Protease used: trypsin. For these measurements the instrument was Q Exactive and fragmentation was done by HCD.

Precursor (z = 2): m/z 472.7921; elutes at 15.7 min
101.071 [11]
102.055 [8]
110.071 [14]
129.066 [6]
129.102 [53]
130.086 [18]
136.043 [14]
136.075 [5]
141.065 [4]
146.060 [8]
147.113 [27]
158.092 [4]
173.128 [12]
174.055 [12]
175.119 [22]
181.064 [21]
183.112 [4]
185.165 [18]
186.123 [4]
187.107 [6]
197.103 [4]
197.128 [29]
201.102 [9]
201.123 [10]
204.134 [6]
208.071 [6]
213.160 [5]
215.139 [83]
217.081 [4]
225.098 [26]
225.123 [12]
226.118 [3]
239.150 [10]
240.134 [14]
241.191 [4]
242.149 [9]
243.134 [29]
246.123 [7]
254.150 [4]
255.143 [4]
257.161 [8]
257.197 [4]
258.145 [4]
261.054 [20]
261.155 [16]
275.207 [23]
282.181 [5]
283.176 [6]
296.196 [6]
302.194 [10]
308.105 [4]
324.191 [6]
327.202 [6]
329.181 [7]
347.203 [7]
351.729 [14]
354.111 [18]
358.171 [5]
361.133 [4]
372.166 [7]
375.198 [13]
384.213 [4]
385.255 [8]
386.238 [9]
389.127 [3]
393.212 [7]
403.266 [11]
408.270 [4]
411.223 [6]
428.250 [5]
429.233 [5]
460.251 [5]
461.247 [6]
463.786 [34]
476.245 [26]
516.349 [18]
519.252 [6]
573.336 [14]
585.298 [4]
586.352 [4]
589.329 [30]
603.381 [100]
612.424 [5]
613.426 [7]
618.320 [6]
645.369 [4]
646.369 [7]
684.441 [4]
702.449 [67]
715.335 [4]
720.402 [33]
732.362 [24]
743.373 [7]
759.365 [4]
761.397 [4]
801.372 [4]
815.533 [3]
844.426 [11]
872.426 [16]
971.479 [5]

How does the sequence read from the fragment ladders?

The precursor at m/z 472.7921 with charge 2+ has a neutral mass of 943.570 Da.

y ions, from the C-terminus, starting at water plus a proton (19.018):
y1 147.113: +128.095 = K
y2 275.207: +128.094 = K
y3 403.266: +128.059 = Q
y4 516.349: +113.083 = L/I
y5 603.381: +87.032 = S
y6 702.449: +99.068 = V
y7 815.533: +113.084 = L/I
Step from the last y ion to MH+: 129.04 = E

b series, read from the N-terminus, beginning at a proton (1.007):
b2 243.134: +242.127 = a gap (could be E + L/I, or K + N, in either order)
b? 429.233: +186.099 = a gap (could be W, or S + V, in either order)

The assignment is ELVSLQKK, and calculation gives its mass as 943.570 Da. Note that the steps do not separate L from I.

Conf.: 99%
Identified fragments:
101.071  imm. Q
102.055  a1
129.102  y1-18
130.086  y1-17
147.113  y1
215.139  a2
225.123  b2-18
243.134  b2
257.197  y2-18
275.207  y2
302.194  y5^2+
324.191  b3-18
329.181  SLQ internal
351.729  y6^2+
385.255  y3-18
386.238  y3-17
403.266  y3
408.270  y7^2+
411.223  b4-18
428.250  VSLQ internal
429.233  b4
463.786  parent-18^2+
516.349  y4
586.352  y5-17
603.381  y5
684.441  y6-18
702.449  y6
815.533  y7